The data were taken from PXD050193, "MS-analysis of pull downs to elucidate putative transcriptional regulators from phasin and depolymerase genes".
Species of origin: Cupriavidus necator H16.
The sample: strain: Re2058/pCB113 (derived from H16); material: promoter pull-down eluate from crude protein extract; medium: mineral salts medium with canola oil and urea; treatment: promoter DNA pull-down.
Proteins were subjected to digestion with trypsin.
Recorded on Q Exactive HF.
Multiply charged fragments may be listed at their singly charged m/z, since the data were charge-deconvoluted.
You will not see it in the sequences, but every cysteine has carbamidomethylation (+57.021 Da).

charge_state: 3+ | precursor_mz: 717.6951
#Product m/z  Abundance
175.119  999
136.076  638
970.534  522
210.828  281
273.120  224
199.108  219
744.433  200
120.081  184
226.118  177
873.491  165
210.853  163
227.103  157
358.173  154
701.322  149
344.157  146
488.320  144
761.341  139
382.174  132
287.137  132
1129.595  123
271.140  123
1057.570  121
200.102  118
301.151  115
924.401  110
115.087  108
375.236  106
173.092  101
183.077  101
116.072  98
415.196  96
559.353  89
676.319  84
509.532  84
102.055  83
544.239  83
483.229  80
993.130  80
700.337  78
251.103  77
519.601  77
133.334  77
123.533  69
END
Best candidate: EAAQFVDYVASPEGQAILSR
Chance of being right: 0.99
Alternative assignments: none found
Formula: C95H147N25O32
Error: -0.4 ppm
Protein match: ABC-type transporter, periplasmic component: MolT family (modA, Q0KDU6)
Position in protein: 232-251
Observed mass: 2150.063 Da
Order not shown by the fragments: E1-D7, V9-A10, G14-Q15, L18-S19
Fragment matches: a1 (102.055) | imm F (120.081) | imm Y (136.076) | a2 (173.092) | y1 (175.119) | b2-H2O (183.077) | int(PE-CO) (199.108) | int(AQ) (200.102) | int(PE) (227.103) | int(AAQ) (271.140) | y3 (375.236) | b4-H2O (382.174) | y4 (488.320) | y5 (559.353) | y7 (744.433) | b7 (761.341) | y8 (873.491) | b8 (924.401) | y9 (970.534) | y10 (1057.570)